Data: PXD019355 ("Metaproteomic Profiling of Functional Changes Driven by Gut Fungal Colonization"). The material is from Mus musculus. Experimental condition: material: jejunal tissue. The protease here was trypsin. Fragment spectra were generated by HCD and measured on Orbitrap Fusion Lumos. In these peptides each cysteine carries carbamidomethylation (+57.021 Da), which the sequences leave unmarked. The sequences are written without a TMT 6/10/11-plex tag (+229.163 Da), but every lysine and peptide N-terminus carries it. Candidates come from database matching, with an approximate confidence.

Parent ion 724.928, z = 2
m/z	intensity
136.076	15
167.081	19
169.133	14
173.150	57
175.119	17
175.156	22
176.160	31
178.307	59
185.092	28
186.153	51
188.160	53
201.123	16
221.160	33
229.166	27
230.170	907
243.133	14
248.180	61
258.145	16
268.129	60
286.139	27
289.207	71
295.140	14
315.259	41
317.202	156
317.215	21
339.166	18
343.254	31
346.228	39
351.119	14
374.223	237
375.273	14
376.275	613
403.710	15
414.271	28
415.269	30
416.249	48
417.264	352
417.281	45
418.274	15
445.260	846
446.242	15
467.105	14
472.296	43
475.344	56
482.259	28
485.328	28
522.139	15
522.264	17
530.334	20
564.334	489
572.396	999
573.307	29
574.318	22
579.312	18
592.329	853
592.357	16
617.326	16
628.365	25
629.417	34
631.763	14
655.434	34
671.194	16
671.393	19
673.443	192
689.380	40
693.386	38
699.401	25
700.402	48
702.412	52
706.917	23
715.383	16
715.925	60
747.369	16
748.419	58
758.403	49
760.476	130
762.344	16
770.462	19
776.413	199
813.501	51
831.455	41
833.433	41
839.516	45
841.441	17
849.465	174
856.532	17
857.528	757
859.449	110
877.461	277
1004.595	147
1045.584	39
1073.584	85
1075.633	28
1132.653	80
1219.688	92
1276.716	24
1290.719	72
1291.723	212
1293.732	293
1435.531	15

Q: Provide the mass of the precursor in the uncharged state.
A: The expression (m/z − 1.00728) × 2 evaluates to 1447.841 Da.

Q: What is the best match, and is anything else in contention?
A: SGAFPSTPVK
Confidence in the match: 0.99

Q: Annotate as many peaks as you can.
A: 376.28 is y1, 475.34 is y2, 572.40 is y3, 673.44 is y4, 760.48 is y5, 857.53 is y6, 1004.60 is y7, 1075.63 is y8, 1132.65 is y9, 317.20 is b1, 374.22 is b2, 445.26 is b3, 592.33 is b4, 689.38 is b5, 776.41 is b6, 877.46 is b7, 1073.58 is b9, 655.43 is y4-H2O, 839.52 is y6-H2O, 574.32 is b4-H2O, 758.40 is b6-H2O, 859.45 is b7-H2O, 289.21 is a1, 346.23 is a2, 417.26 is a3, 564.33 is a4, 748.42 is a6, 849.47 is a7, 1045.58 is a9, 715.93 is p-H2O(2+), 167.08 is int(PS-H2O), 185.09 is int(PS), 268.13 is int(PST-H2O), 286.14 is int(PST), 482.26 is int(PSTPV), 230.17 is tag ion

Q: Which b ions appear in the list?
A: b1, b2, b3, b4, b5, b6, b7 and b9.

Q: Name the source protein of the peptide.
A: Sucrase-isomaltase, intestinal (Mgam, A0A571BF69), residues 2790 to 2799.

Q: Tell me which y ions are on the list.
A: y1, y2, y3, y4, y5, y6, y7, y8 and y9.

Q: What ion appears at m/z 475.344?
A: The signal at m/z 475.344 is annotated y2: the last 2 residues (VK), charge 1+.